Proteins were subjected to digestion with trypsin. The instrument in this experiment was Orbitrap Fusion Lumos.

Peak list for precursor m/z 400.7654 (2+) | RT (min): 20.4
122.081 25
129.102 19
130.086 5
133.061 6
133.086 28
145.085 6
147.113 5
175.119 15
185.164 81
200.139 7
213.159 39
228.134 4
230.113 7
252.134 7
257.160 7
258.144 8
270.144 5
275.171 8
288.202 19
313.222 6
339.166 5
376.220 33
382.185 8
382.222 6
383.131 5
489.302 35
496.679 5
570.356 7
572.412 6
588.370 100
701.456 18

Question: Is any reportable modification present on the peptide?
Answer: No reportable modification.

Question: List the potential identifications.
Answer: VIVLTQK (prob. 99%)

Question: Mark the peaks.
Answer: 129.102: y1-H2O, 130.086: y1-NH3, 147.113: y1, 185.164: a2, 213.159: b2, 230.113: TQ internal, 257.160: y2-H2O, 258.144: y2-NH3, 275.171: y2, 376.220: y3, 489.302: y4, 570.356: y5-H2O, 588.370: y5, 701.456: y6

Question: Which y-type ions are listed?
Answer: y1, y2, y3, y4, y5 and y6.

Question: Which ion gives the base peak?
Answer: Peak m/z 588.370 -> y5: the last 5 residues (VLTQK), charge 1+.